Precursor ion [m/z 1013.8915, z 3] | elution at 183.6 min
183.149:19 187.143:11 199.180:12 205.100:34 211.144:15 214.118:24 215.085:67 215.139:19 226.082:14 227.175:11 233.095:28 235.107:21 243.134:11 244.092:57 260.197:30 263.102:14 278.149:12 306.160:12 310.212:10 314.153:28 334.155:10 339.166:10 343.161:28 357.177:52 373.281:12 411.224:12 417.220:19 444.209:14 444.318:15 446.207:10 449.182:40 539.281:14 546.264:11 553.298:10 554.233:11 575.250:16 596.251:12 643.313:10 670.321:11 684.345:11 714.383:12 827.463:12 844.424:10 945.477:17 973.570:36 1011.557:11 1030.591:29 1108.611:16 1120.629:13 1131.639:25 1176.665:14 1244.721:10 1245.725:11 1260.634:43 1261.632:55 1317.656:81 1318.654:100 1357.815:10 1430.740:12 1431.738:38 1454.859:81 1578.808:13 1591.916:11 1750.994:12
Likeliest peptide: MTVNELLTLQFGTHPLLTGPPTAYALIK
Confidence: almost certain, 99%
Alternative assignments: none in contention
PTMs: none
Chemical formula: C141H227N33O39S
Precursor mass error: +0.4 ppm
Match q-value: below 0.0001
Protein's organism: Chlorobaculum tepidum
Observed mass: 3038.653 Da
Order taken from the database: M1-T2, V3-N4, L7-T13, P20-Y24, I27-K28
Interpreted peaks:
mz,ion
260.197,y2+ +IK
373.281,y3+ +L
187.143,y3++
444.318,y4+ +A
973.570,y9+
1030.591,y10+ +G
1131.639,y11+ +T
1244.721,y12+ +L
1357.815,y13+ +L
1454.859,y14+ +P
1591.916,y15+ +H
1176.665,y22++
233.095,b2+ +MT
446.207,b4+ +VN
575.250,b5+ +E
215.085,b2-H2O+
314.153,b3-H2O+
670.321,b6-H2O+
1430.740,b13-H2O+
205.100,a2+
339.166,NEL-H2O internal
343.161,VNE internal
357.177,NEL internal
444.209,TVNE internal
1245.725,y12+ 13C
Probable co-eluting peptide: DFWFIGPAFTALNEGGQR/2 at m/z 1013.49, with b2+ 263.102, y4+ 417.220, b3+ 449.182, y5+ 546.264, b4+ 596.251, y8+ 844.424, y9+ 945.477, y12+ 1260.634, y13+ 1317.656

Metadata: organism=Chlorobaculum tepidum TLS. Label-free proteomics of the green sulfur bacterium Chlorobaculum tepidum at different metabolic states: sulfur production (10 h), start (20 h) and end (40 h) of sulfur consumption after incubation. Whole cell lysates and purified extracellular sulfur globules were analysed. Experimental condition: material: whole cell lysate; time: 20 hours post incubation. Digestion was done with trypsin. Fragment ions were generated by HCD.